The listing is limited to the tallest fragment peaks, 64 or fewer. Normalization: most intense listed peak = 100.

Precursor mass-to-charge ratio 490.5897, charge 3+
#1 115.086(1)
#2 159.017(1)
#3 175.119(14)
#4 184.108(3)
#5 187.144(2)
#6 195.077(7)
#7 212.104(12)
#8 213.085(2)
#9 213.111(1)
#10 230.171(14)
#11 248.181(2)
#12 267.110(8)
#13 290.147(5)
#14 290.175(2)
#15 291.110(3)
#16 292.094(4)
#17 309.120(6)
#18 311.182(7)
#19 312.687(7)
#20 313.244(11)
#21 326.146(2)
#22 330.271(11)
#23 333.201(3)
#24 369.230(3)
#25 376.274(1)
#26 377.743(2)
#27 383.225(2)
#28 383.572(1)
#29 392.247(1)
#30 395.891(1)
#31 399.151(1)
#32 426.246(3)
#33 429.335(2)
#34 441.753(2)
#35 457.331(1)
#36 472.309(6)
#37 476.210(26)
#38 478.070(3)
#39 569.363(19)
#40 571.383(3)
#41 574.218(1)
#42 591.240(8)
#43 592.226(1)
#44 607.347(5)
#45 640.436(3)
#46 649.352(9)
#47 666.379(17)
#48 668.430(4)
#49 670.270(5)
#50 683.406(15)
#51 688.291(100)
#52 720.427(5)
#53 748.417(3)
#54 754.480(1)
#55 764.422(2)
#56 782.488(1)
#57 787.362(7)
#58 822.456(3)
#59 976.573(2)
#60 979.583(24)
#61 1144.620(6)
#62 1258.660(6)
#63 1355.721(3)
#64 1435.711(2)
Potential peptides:
  NPNK(tmt)VPDGEDR, 0.99
Mods: a TMT 6/10/11-plex tag on K4
Chemical formula: C58[13C]4H101N18[15N]O22
Bond coverage: 9 of 10
From protein: Reticulon-3 (Rtn3, Q9ES97)
Stretches of unproven order: G8-E9
Identified fragments:
#1 115.086(1) ?
#2 159.017(1) ?
#3 175.119(14) y1
#4 184.108(3) a2
#5 187.144(2) ?
#6 195.077(7) b2-NH3
#7 212.104(12) b2
#8 213.085(2) PD internal
#9 213.111(1) ?
#10 230.171(14) tag ion
#11 248.181(2) ?
#12 267.110(8) ?
#13 290.147(5) y2
#14 290.175(2) ?
#15 291.110(3) ?
#16 292.094(4) ?
#17 309.120(6) b3-NH3
#18 311.182(7) ?
#19 312.687(7) ?
#20 313.244(11) ?
#21 326.146(2) b3
#22 330.271(11) ?
#23 333.201(3) b4-H2O²⁺
#24 369.230(3) ?
#25 376.274(1) ?
#26 377.743(2) ?
#27 383.225(2) b5-NH3²⁺
#28 383.572(1) ?
#29 392.247(1) ?
#30 395.891(1) ?
#31 399.151(1) PDGE internal
#32 426.246(3) ?
#33 429.335(2) ?
#34 441.753(2) ?
#35 457.331(1) ?
#36 472.309(6) NK(tmt) internal
#37 476.210(26) y4
#38 478.070(3) ?
#39 569.363(19) PNK(tmt) internal
#40 571.383(3) ?
#41 574.218(1) y5-NH3
#42 591.240(8) y5
#43 592.226(1) ?
#44 607.347(5) ?
#45 640.436(3) ?
#46 649.352(9) ?
#47 666.379(17) b4-NH3
#48 668.430(4) PNK(tmt)V internal
#49 670.270(5) ?
#50 683.406(15) b4
#51 688.291(100) y6
#52 720.427(5) ?
#53 748.417(3) ?
#54 754.480(1) ?
#55 764.422(2) ?
#56 782.488(1) ?
#57 787.362(7) y7
#58 822.456(3) ?
#59 976.573(2) ?
#60 979.583(24) ?
#61 1144.620(6) y8
#62 1258.660(6) y9
#63 1355.721(3) y10
#64 1435.711(2) ?

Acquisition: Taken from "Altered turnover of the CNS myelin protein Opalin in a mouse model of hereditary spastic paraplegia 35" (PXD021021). Sampled organism(s): Mus musculus. The study asks how loss of fatty acid 2-hydroxylase (FA2H), the cause of spastic paraplegia 35, changes the protein make-up of central nervous system myelin. Brain myelin from wild-type and FA2H knockout mice aged 6, 13 and 17 months was compared by TMT-labelled quantitative proteomics. Experimental condition: material: brain myelin; mixed conditions: wild type and FA2H knockout at 6, 13 and 17 months. The protein sample was treated with trypsin for digestion. The peptides were measured on LTQ Orbitrap Velos. Fragment peaks have been charge-reduced to 1+ wherever their charge could be determined.